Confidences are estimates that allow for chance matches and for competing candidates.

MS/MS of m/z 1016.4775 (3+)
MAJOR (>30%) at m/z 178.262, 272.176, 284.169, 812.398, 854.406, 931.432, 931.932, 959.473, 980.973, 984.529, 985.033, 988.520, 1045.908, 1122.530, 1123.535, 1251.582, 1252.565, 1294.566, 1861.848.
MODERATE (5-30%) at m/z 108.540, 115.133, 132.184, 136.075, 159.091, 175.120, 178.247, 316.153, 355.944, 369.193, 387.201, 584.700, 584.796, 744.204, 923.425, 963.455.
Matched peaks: y16 2+ isotope 931.932 | y10 1251.582 | y16 2+ 931.432 | y16 1861.848 | y7 812.398 | a2 272.176 | y17 2+ 980.973 | y8 959.473 | y9 isotope 1123.535 | y9 1122.530 | y14 2+ 854.406 | internal SEV 316.153 | b3 387.201 | y3 369.193 | y1 175.120 | imm Y 136.075 | imm W 159.091
Peptide call: WLSAADQSEVVPGNDNIEYFSINEHGR
Assignment confidence: strong
Modified residues: none
Chemical formula: C133H195N37O46
Intensity explained: 58%
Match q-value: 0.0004

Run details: Sample conditions: organism: Saccharomyces cerevisiae. Digest: trypsin. How were the ions fragmented? By HCD.